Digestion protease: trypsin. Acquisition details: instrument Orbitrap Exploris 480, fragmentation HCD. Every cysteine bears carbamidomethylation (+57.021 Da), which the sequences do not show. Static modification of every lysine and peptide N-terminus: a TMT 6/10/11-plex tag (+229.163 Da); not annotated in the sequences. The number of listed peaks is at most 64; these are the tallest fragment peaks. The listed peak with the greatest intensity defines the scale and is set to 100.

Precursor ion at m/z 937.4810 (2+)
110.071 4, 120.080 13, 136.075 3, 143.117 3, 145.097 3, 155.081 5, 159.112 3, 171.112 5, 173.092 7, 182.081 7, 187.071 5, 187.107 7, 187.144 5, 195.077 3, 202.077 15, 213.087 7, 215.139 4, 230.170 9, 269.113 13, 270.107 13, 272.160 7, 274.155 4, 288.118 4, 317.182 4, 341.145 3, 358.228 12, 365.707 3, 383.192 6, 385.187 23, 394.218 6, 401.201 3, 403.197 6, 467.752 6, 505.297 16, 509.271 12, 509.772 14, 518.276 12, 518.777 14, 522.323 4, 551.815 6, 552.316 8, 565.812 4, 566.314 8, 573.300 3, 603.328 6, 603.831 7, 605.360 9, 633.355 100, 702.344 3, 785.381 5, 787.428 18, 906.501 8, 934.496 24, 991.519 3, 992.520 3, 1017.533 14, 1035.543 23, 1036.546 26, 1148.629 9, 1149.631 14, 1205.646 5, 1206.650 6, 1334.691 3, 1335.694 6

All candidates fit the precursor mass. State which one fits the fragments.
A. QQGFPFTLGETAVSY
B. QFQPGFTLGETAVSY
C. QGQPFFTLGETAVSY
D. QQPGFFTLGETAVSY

QFQPGFTLGETAVSY, choice B. Count the b and y ions that match: 9 for A, 11 for B, 9 for C and 9 for D.

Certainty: 0.99
Peak labels:
m/z 633.355: b3
m/z 1036.546: b7 iso1
m/z 934.496: b6
m/z 1035.543: b7
m/z 787.428: b5
m/z 505.297: b2
m/z 1017.533: b7-H2O
m/z 270.107: internal GET-H2O
m/z 269.113: y2
m/z 120.080: immonium F
m/z 358.228: b1
m/z 605.360: a3
m/z 1148.629: b8
m/z 230.170: cleaved tag
m/z 906.501: a6
m/z 173.092: internal TA
m/z 187.107: internal VS
m/z 182.081: y1
m/z 272.160: internal TLG
m/z 1206.650: b9 iso1
m/z 403.197: internal PGFT
m/z 187.071: internal GE
m/z 155.081: internal PG
m/z 1205.646: b9
m/z 171.112: internal LG
m/z 187.144: internal TL-CO
m/z 215.139: internal TL
m/z 288.118: internal GET
m/z 143.117: internal LG-CO
m/z 136.075: immonium Y
m/z 159.112: internal VS-CO
m/z 573.300: internal PGFTLG
m/z 401.201: internal TLGE
m/z 145.097: internal TA-CO
m/z 1334.691: b10